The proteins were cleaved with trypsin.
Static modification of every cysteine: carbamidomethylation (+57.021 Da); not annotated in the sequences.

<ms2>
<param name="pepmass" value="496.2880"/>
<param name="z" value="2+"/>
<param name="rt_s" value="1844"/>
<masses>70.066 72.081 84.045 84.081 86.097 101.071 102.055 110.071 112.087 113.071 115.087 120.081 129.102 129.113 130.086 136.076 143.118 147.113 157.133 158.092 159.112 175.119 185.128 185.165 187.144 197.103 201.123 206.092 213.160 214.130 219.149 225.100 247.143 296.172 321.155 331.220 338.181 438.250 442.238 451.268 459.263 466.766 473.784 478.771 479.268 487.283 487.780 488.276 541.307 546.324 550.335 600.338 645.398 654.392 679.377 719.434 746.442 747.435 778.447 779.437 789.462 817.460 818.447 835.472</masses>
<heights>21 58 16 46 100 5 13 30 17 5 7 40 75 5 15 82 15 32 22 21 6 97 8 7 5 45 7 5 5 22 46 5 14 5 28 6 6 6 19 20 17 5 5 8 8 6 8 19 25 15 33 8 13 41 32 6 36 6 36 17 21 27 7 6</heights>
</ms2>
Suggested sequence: GRVEVLYR, probability 99%
Calculated mass: 990.5611 Da
Error: +0.4 ppm
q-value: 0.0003
Taxon: Homo sapiens
Peak assignments: 175.119: y1 | 338.181: y2 | 451.268: y3 | 550.335: y4 | 679.377: y5 | 778.447: y6 | 214.130: b2 | 442.238: b4 | 541.307: b5 | 654.392: b6 | 817.460: b7 | 158.092: y1-NH3 | 321.155: y2-NH3 | 459.263: y7-NH3++ | 197.103: b2-NH3 | 296.172: b3-NH3 | 789.462: a7 | 487.283: p-H2O++ | 487.780: p-NH3++ | 185.165: internal-VL-CO | 213.160: internal-VL | 72.081: Imm-V | 84.045: Imm-E-H2O | 86.097: Imm-L/I | 102.055: Imm-E | 112.087: Imm-R-NH3 | 129.113: Imm-R | 136.076: Imm-Y